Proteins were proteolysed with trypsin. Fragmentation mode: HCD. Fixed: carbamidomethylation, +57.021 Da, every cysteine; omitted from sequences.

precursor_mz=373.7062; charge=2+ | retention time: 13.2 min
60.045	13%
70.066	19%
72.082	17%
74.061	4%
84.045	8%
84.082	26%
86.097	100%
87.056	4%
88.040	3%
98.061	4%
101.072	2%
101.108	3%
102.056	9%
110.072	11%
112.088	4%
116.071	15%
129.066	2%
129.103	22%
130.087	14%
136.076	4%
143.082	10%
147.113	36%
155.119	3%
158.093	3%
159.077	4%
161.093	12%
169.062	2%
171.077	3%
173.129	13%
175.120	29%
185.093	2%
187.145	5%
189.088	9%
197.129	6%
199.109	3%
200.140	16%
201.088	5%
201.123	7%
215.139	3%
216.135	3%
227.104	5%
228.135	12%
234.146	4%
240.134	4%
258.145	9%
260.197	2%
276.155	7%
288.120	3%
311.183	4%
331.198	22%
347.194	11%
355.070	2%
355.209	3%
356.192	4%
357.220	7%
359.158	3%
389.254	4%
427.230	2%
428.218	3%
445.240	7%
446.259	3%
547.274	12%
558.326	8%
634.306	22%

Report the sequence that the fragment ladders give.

The precursor ion at m/z 373.7062 carries charge 2+, so its neutral mass is 745.398 Da.

y ions: C-terminus first, starting mass water plus a proton (19.018):
y1 147.113: +128.095 = K
y2 234.146: +87.033 = S
y3 331.198: +97.052 = P
y4 445.240: +114.042 = N
y5 558.326: +113.086 = L/I
Last y ion to MH+: 188.08 = a gap that could be G + M, or S + T

Together the steps give [gap 188.08]LNPSK, with each open stretch written as its mass. Read L as L or I.

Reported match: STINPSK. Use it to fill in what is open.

ST accounts for the 188.08 gap (calc. 188.080).
The whole peptide comes to 745.397 Da, against 745.398 measured.

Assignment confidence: confident
Fragment ions:
86.097	imm. L/I
147.113	y1
84.082	imm. K-NH3
129.103	y1-H2O
331.198	y3
70.066	imm. P
200.140	int IN-CO
130.087	y1-NH3
60.045	a1
161.093	a2
228.135	int IN
189.088	b2
558.326	y5
445.240	y4
197.129	int TI-H2O
187.145	int TI-CO
87.056	imm. N
234.146	y2
74.061	imm. T
171.077	b2-H2O
215.139	int TI
216.135	y2-H2O
101.108	imm. K
428.218	y4-NH3
427.230	y4-H2O
185.093	int PS